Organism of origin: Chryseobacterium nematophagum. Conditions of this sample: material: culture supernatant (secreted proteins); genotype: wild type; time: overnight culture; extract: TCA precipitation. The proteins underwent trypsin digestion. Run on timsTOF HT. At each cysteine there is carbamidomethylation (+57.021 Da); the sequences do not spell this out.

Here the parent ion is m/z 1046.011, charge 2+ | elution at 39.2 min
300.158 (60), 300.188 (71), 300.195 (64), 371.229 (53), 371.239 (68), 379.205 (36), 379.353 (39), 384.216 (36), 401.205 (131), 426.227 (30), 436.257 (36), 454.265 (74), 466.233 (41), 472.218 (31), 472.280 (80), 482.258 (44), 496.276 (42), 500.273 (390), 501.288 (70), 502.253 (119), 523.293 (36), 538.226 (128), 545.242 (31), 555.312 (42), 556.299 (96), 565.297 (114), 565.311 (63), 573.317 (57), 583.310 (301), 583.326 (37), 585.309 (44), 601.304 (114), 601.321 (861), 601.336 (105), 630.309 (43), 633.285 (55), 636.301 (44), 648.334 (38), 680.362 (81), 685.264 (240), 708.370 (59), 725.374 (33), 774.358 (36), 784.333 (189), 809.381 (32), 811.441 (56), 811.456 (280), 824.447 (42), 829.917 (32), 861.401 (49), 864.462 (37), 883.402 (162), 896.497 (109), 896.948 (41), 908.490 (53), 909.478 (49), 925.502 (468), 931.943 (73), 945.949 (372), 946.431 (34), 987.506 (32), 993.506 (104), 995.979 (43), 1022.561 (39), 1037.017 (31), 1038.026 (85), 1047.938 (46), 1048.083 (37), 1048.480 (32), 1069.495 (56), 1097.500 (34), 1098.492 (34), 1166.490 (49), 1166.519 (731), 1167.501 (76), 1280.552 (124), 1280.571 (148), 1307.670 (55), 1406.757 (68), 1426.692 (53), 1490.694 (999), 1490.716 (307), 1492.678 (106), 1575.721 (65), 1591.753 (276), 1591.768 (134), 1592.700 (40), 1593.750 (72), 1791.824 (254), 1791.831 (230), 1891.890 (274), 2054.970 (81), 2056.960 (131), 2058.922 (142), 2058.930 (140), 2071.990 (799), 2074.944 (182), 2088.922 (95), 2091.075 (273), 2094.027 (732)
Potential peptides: {"TVVAETPINPGEVVM(ox)CGSSK": 0.99}
Molecular formula: C87H147N23O32S2
Monoisotopic mass: 2090.0024 Da
Backbone bonds with an ion: 12 of 19
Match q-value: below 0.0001
From protein: Fibrobacter succinogenes major paralogous domain-containing protein (D1632_15985, A0A3M7L8I5)
Species: Chryseobacterium nematophagum
Precursor neutral mass: 2090.007 Da
Order not fixed by the main ion series: T1-V2, P7-I8, G11-E12, C16-K20
Annotated peaks:
- 300.158: int(VAE)
- 300.195: b3
- 371.229: b4
- 401.205: int(VAET)
- 472.280: a5
- 482.258: b5-H2O
- 500.273: b5
- 538.226: y5
- 583.310: b6-H2O
- 601.321: b6
- 680.362: b7-H2O
- 685.264: y6
- 784.333: y7
- 811.456: b8
- 883.402: y8
- 925.502: b9
- 945.949: y18++
- 1022.561: b10
- 1037.017: precursor-H2O++
- 1166.519: y11
- 1280.552: y12
- 1307.670: b13
- 1406.757: b14
- 1426.692: y14-CH4SO
- 1490.694: y14
- 1591.753: y15
- 1791.824: y17